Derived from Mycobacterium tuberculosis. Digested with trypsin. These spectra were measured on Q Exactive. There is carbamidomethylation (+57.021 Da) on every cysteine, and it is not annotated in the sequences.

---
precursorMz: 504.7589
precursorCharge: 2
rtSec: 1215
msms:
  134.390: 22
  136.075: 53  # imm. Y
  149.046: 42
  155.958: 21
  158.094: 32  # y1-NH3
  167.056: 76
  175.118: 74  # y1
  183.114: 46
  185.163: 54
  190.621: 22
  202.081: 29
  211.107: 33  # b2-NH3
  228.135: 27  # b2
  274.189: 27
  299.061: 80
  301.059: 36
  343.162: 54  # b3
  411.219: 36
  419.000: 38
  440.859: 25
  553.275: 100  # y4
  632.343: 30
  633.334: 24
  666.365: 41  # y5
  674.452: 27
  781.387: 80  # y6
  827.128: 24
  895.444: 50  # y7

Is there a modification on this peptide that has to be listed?
No, none.

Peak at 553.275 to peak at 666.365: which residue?
Gap of 113.090 observed, consistent with residue mass 113.084 for leucine or isoleucine (L/I).

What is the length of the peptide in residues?
The peptide is 8 residues long.

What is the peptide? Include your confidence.
LNDITYNR, probability 0.99

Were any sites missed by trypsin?
Missed sites: 0.